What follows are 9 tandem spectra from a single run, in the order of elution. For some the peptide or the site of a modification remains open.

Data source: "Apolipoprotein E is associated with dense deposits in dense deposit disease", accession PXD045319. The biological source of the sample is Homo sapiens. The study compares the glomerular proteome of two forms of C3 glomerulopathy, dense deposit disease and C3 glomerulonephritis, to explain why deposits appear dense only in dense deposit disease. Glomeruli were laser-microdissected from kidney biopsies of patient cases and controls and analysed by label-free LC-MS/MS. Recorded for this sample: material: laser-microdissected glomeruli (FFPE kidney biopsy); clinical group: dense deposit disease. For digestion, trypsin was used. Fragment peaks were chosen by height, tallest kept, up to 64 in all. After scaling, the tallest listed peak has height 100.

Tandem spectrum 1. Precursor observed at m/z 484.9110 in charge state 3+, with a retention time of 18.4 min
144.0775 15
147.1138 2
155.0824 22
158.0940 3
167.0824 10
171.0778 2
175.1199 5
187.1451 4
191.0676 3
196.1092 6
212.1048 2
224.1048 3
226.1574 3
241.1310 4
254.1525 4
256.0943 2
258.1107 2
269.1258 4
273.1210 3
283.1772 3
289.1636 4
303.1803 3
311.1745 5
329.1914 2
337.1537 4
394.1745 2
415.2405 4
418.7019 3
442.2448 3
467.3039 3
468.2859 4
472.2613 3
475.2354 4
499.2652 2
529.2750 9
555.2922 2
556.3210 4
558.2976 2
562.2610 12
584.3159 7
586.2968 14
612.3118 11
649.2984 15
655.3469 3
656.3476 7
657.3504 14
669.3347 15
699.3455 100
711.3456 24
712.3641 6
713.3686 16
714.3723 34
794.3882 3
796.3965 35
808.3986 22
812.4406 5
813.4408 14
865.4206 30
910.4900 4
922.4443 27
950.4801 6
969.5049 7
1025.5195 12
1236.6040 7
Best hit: RGVDGVP[Oxidation]GSP[Oxidation]GPP[Oxidation]GR (confidence 55%); RGVDGVP[Oxidation]GSP[Oxidation]GP[Oxidation]PGR (confidence 20%); another sequence or form (confidence 25%)
Precursor neutral mass: 1451.711 Da
Assignments for the leading candidate: 158.0940 is y1-17, 175.1199 is y1, 258.1107 is internal P[Oxidation]GS, 442.2448 is y4, 499.2652 is y5, 556.3210 is a6, 562.2610 is y12-17(2+), 584.3159 is b6, 612.3118 is y6, 699.3455 is y7, 950.4801 is y10-18, 1025.5195 is y11

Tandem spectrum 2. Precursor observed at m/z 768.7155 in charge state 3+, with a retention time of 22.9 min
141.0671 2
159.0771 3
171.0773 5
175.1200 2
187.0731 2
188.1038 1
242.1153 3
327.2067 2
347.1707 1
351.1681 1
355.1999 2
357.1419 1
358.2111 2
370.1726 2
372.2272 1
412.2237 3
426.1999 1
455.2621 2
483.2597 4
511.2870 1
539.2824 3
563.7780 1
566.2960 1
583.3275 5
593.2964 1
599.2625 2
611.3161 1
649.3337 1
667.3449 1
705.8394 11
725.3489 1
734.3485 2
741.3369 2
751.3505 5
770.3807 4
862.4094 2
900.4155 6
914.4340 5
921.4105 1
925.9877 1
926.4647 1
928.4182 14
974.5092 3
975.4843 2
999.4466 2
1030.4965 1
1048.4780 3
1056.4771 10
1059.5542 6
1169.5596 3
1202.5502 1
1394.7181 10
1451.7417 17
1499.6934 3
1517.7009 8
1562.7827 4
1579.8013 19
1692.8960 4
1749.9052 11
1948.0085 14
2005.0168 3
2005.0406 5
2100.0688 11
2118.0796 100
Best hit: GEP[Oxidation]GP[Oxidation]VGVQGPP[Oxidation]GPAGEEGKRGAR (confidence 35%); another sequence or form (confidence 65%)
Precursor neutral mass: 2303.125 Da
Assignments: 159.0771 is a2, 171.0773 is internal P[Oxidation]G, 175.1200 is y1, 187.0731 is b2, 357.1419 is b4, 539.2824 is internal P[Oxidation]GP[Oxidation]VGV, 649.3337 is y13(2+), 725.3489 is b8, 914.4340 is b20-18(2+), 974.5092 is y20(2+), 1394.7181 is y14, 1451.7417 is y15, 1562.7827 is y16-17, 1579.8013 is y16, 1948.0085 is y20, 2005.0168 is y21, 2100.0688 is y22-18, 2118.0796 is y22

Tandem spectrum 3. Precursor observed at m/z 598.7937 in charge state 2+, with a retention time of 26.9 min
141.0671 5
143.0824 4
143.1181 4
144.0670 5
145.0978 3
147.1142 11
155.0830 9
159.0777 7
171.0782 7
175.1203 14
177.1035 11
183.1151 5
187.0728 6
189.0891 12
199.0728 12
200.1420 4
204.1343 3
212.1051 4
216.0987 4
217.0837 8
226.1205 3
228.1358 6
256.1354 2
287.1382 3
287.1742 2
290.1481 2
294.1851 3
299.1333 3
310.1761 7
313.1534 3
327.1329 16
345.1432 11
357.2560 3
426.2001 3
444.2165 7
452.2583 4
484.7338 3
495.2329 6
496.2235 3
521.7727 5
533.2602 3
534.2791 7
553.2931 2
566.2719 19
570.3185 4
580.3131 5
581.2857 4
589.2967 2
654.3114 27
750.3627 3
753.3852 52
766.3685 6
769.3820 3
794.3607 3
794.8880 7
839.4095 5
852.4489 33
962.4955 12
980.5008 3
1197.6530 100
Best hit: N[Deamidated]TQVVSDAAYK (confidence 98%)
Formula: C51H81N13O20
Theoretical neutral mass: 1195.5721 Da
Backbone bonds with an ion: 7 of 10
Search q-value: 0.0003
Precursor neutral mass: 1195.573 Da
Assignments: 143.0824 is internal AA, 147.1142 is y1, 159.0777 is internal DA-28, 187.0728 is internal DA, 189.0891 is a2, 199.0728 is b2-18, 200.1420 is internal QV-28, 217.0837 is b2, 228.1358 is internal QV, 310.1761 is y2, 327.1329 is b3-18, 345.1432 is b3, 426.2001 is b4-18, 444.2165 is b4, 452.2583 is y4, 654.3114 is y6, 753.3852 is y7, 852.4489 is y8, 962.4955 is y9-18, 980.5008 is y9

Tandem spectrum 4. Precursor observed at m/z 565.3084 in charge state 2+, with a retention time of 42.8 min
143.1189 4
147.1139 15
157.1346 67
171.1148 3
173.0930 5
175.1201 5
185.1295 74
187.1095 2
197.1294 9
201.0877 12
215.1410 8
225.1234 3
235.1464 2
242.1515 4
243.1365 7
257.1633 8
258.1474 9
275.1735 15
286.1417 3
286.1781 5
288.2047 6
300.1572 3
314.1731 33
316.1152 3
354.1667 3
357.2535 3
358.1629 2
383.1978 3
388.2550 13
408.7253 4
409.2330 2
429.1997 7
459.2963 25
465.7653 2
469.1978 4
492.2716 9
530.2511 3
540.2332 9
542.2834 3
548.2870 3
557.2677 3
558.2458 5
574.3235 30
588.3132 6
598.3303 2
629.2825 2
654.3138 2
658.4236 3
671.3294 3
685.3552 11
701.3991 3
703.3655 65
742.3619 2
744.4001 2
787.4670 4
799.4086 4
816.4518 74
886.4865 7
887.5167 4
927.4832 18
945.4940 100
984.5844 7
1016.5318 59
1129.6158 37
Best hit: LE[Methyl]GLEDALQK (confidence 40%); LGE[Methyl]LEDALQK (confidence 5%); another sequence or form (confidence 55%)
Precursor neutral mass: 1128.602 Da
Assignments for the leading candidate: 143.1189 is internal GL-28, 147.1139 is y1, 157.1346 is internal AL-28, 171.1148 is internal GL, 173.0930 is internal E[Methyl]G-28, 185.1295 is internal AL, 201.0877 is internal E[Methyl]G, 215.1410 is internal LE-28, 225.1234 is internal LE-18, 242.1515 is internal LQ, 243.1365 is internal LE, 257.1633 is y2-18, 258.1474 is y2-17, 275.1735 is y2, 286.1781 is a3, 300.1572 is internal GLE, 314.1731 is b3, 316.1152 is internal EDA, 358.1629 is internal LED, 388.2550 is y3, 408.7253 is y7(2+), 429.1997 is internal LEDA, 459.2963 is y4, 574.3235 is y5, 671.3294 is b6, 685.3552 is y6-18, 703.3655 is y6, 742.3619 is b7, 816.4518 is y7, 1016.5318 is y9, 1129.6158 is parent

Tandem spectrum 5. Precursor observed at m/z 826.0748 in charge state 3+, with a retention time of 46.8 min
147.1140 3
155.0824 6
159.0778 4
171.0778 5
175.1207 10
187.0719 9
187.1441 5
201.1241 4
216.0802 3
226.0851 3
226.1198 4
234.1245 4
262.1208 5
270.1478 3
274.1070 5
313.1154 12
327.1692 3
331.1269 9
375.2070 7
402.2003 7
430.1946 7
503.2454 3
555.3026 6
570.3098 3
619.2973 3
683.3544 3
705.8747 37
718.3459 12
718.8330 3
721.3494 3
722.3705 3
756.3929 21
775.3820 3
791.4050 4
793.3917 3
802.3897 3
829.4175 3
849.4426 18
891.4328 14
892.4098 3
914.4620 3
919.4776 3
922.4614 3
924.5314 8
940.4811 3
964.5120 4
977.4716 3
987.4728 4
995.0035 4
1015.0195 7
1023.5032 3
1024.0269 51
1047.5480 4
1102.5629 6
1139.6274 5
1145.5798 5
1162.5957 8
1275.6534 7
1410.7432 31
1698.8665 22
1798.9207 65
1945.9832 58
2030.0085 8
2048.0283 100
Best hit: DASGVTFTWTPSSGK[Methyl]SAVQGPPER (confidence 85%); another sequence or form (confidence 15%)
Formula: C108H166N30O37
Theoretical neutral mass: 2475.2030 Da
Backbone bonds with an ion: 14 of 23
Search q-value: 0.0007
Precursor neutral mass: 2475.203 Da
Assignments: 155.0824 is internal GP, 159.0778 is a2, 175.1207 is y1, 187.0719 is b2, 201.1241 is internal VT, 274.1070 is b3, 313.1154 is b4-18, 331.1269 is b4, 402.2003 is a5, 430.1946 is b5, 555.3026 is y5, 570.3098 is y11(2+), 683.3544 is y6, 705.8747 is y14(2+), 756.3929 is y15(2+), 849.4426 is y16(2+), 891.4328 is y17-17(2+), 922.4614 is y9-18, 940.4811 is y9, 1015.0195 is y19-18(2+), 1024.0269 is y19(2+), 1139.6274 is y11, 1145.5798 is y22(2+), 1410.7432 is y14, 1798.9207 is y17, 1945.9832 is y18, 2030.0085 is y19-17

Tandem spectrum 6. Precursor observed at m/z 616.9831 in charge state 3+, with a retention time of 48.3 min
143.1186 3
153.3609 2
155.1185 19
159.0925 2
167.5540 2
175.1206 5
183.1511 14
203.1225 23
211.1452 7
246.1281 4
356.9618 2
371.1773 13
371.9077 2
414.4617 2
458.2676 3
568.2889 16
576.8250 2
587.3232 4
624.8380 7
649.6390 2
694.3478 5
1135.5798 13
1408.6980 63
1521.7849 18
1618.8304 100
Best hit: VMPIC[Carbamidomethyl]LPSK[Methyl]DYAEVGR (confidence 35%); VMPIC[Carbamidomethyl]LPSKD[Methyl]YAEVGR (confidence 5%); another sequence or form (confidence 60%)
Precursor neutral mass: 1847.927 Da
Assignments for the leading candidate: 175.1206 is y1, 183.1511 is internal PI-28, 203.1225 is a2, 211.1452 is internal PI, 371.1773 is internal PIC[Carbamidomethyl], 568.2889 is y10(2+), 624.8380 is y11(2+), 694.3478 is y6, 1135.5798 is y10, 1408.6980 is y12, 1521.7849 is y13, 1618.8304 is y14

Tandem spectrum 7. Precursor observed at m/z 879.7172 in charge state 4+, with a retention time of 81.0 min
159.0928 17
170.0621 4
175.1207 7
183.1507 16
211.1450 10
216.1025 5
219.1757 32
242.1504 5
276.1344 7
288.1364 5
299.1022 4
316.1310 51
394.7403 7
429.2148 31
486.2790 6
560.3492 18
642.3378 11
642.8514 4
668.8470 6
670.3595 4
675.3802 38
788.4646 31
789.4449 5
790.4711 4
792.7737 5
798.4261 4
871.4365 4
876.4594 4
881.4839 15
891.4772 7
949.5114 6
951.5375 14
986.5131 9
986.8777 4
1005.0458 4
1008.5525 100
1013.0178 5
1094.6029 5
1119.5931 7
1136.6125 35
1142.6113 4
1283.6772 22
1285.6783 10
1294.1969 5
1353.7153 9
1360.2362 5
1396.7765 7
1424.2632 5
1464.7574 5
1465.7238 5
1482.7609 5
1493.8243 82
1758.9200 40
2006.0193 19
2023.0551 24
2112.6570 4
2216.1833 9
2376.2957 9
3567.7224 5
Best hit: WELLQQMNVGTRPINLEPIFQGYIDSLK[Carbamidomethyl]R (confidence 70%); another sequence or form (confidence 30%)
Precursor neutral mass: 3514.840 Da
Assignments: 159.0928 is immonium W, 175.1207 is y1, 183.1507 is internal PI-28, 211.1450 is internal PI, 242.1504 is internal LQ, 276.1344 is internal FQ, 288.1364 is a2, 316.1310 is b2, 394.7403 is y6(2+), 429.2148 is b3, 560.3492 is y4, 642.3378 is y10(2+), 670.3595 is b5, 675.3802 is y5, 788.4646 is y6, 798.4261 is b6, 949.5114 is y24(3+), 951.5375 is y7, 1008.5525 is y8, 1119.5931 is y9-17, 1136.6125 is y9, 1283.6772 is y10, 1285.6783 is y22-17(2+), 1294.1969 is y22(2+), 1396.7765 is y11, 1493.8243 is y12, 2006.0193 is b17-17, 2023.0551 is b17, 2216.1833 is b19-17

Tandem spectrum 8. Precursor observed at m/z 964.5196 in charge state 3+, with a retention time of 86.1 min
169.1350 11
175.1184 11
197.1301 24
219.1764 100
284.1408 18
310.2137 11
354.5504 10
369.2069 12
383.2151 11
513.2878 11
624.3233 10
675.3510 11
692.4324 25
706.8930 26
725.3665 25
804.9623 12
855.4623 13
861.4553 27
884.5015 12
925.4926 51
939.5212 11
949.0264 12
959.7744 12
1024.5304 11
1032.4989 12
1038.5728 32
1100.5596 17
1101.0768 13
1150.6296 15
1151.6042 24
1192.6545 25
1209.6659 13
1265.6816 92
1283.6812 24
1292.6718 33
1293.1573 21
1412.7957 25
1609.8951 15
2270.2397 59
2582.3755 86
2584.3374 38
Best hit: VPIPWVSGTSASTPVFGGILSLINEH[Carbamidomethyl]R (confidence 40%); another sequence or form (confidence 60%)
Precursor neutral mass: 2890.537 Da
Assignments: 169.1350 is a2, 175.1184 is y1, 197.1301 is b2, 284.1408 is internal PW, 310.2137 is b3, 706.8930 is y12(2+), 725.3665 is y5, 804.9623 is y14(2+), 855.4623 is y15(2+), 861.4553 is y24(3+), 925.4926 is y7, 1024.5304 is b10, 1038.5728 is y8, 1100.5596 is y21(2+), 1265.6816 is y11, 1283.6812 is b13, 2582.3755 is y24

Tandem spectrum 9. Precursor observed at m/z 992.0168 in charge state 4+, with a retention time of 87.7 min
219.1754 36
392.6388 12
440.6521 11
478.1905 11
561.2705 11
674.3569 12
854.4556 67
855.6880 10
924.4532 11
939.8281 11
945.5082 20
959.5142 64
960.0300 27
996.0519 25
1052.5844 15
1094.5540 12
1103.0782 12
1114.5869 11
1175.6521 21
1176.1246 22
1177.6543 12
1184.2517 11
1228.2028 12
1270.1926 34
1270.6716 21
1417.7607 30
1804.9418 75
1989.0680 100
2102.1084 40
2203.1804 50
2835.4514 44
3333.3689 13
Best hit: no reliable match
Precursor neutral mass: 3964.038 Da